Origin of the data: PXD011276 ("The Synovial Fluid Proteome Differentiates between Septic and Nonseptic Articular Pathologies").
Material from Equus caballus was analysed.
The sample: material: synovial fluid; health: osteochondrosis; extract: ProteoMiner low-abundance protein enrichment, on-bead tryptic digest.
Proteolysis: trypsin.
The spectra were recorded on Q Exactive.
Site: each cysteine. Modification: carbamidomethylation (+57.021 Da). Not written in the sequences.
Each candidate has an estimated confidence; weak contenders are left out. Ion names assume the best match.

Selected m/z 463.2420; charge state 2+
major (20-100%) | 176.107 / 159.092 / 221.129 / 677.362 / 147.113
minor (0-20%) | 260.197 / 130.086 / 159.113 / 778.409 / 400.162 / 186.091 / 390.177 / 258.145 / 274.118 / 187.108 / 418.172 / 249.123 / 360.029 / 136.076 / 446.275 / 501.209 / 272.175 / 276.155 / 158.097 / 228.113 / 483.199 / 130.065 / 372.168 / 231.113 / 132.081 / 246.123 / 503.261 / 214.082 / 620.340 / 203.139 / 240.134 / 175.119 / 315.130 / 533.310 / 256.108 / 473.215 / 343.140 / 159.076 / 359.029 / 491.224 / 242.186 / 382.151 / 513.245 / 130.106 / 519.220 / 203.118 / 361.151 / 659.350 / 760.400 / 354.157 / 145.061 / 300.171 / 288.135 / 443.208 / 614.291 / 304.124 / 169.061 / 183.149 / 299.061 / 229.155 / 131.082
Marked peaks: {"W immonium": 159.092, "a2": 221.129, "y6": 677.362, "y1": 147.113, "y2": 260.197, "y1-NH3": 130.086, "y7": 778.409, "internal GSSW": 418.172, "b2": 249.123, "y3": 446.275, "b2-H2O": 231.113, "y5": 620.340, "y4": 533.310, "internal SSW-H2O": 343.140, "y2-H2O": 242.186, "internal SSW": 361.151, "y6-H2O": 659.350, "y7-H2O": 760.400, "b3-H2O": 288.135}
ID: FTGSSWIK
Confidence in the match: confident
Formula: C44H64N10O12; Theoretical neutral mass: 924.4705 Da; Matched intensity: 42%; Protein: Protein kinase C-binding protein NELL2 (NELL2, A0A3Q2I2D6); Observed mass: 924.469 Da; Order not shown by the fragments: none